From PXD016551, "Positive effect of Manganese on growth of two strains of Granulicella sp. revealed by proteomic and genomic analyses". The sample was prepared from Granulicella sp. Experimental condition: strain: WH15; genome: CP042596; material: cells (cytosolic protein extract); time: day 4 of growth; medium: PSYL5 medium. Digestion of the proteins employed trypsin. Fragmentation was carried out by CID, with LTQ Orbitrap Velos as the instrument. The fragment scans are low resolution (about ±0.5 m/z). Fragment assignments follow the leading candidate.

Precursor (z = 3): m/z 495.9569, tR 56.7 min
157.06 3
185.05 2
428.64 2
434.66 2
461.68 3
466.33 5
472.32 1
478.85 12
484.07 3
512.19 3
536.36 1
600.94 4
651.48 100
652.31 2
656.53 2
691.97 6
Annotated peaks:
478.85: y9^2
600.94: y11^2 +ED
651.48: y12^2 +T
185.05: b2 +AI
512.19: b5-H2O
157.06: a2
Proposed peptide: AITEDLGIKLEGVK
Posterior probability: 90%
Next best: n/a
PTMs: none; Theoretical neutral mass: 1484.8450 Da; Precursor error: +2.6 ppm; Cleavages seen: 3 of 13; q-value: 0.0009; Stretches of unproven order: A1-I2, E4-D5, L6-K14